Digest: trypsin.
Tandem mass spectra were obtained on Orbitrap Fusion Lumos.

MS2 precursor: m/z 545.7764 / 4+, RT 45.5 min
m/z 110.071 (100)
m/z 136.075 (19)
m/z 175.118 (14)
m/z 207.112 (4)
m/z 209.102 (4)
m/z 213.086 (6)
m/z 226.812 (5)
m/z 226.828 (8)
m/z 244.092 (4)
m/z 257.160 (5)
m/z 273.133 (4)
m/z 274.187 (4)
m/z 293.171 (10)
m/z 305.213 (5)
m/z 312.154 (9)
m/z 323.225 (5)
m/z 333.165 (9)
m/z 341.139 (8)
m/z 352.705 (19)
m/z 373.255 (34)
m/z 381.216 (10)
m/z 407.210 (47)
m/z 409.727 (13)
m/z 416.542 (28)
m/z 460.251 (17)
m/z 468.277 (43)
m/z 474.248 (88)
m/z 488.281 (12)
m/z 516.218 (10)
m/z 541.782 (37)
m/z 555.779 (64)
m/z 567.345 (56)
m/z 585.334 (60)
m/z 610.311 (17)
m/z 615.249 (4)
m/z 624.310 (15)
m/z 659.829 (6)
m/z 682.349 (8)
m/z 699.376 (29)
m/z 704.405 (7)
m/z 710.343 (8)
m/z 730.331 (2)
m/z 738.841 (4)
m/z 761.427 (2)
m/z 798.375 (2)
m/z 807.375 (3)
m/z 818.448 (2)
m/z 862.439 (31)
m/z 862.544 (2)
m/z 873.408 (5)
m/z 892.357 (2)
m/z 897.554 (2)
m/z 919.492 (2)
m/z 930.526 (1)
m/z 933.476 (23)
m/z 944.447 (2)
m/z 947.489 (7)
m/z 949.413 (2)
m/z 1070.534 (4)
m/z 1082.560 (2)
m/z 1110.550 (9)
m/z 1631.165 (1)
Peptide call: (tmtpro)-YVHGGEYHAYNPDVVR (prob. 0.99)
Elemental formula: C93[13C]7H143N25[15N]2O28
Calculated mass: 2179.0771 Da
Explained intensity: 79%
Cleavages seen: 15 of 15
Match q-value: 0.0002
Residues whose order the peaks leave open: none
Ions assigned: 175.118 y1 +R | 274.187 y2 +V | 373.255 y3 +V | 488.281 y4 +D | 585.334 y5 +P | 293.171 y5 2+ | 699.376 y6 +N | 862.439 y7 +Y | 933.476 y8 +A | 1070.534 y9 +H | 738.841 y13 2+ | 807.375 y14 2+ +H | 468.277 b1 +(tmtpro)-Y | 567.345 b2 +V | 704.405 b3 +H | 352.705 b3 2+ | 761.427 b4 +G | 381.216 b4 2+ | 818.448 b5 +G | 409.727 b5 2+ | 947.489 b6 +E | 474.248 b6 2+ | 1110.550 b7 +Y | 555.779 b7 2+ | 624.310 b8 2+ +H | 416.542 b8 3+ | 659.829 b9 2+ +A | 798.375 b11 2+ +YN | 257.160 y2-NH3 | 682.349 y6-NH3 | 730.331 y13-NH3 2+ | 919.492 a6 | 1082.560 a7 | 209.102 internal HA | 213.086 internal PD | 244.092 internal GGE | 312.154 internal PDV | 110.071 immonium H | 136.075 immonium Y | 305.213 intact tag